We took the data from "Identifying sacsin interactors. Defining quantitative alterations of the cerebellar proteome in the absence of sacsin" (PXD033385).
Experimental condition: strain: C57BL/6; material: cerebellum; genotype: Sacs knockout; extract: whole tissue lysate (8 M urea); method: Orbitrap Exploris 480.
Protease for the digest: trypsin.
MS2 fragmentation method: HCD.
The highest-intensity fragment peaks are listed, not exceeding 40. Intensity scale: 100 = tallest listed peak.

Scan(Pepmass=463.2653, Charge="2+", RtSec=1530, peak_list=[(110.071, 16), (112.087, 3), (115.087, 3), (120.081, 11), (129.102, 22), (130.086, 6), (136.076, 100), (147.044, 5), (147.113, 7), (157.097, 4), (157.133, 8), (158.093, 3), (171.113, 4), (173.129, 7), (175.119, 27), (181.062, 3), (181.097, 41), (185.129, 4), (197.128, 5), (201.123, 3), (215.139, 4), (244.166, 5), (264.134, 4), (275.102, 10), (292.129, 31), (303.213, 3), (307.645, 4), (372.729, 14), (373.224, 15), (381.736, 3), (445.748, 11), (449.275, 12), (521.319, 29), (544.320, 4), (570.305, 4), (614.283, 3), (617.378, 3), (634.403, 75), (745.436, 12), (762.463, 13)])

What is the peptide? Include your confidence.
* YQLAFKR [0.99]

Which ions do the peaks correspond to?
  175.119 y1
  303.213 y2
  521.319 y4
  634.403 y5
  762.463 y6
  381.736 y6++
  292.129 b2
  158.093 y1-NH3
  617.378 y5-NH3
  745.436 y6-NH3
  373.224 y6-NH3++
  275.102 b2-NH3
  264.134 a2
  157.133 internal-LA-CO
  185.129 internal-LA
  112.087 Imm-R-NH3
  120.081 Imm-F
  136.076 Imm-Y

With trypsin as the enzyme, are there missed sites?
1 missed: after K6.

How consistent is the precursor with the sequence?
Theory gives m/z 463.2663; the error is then -2.3 ppm.

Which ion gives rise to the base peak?
m/z 136.076 = Imm-Y; the immonium ion of tyrosine.

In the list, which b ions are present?
b2.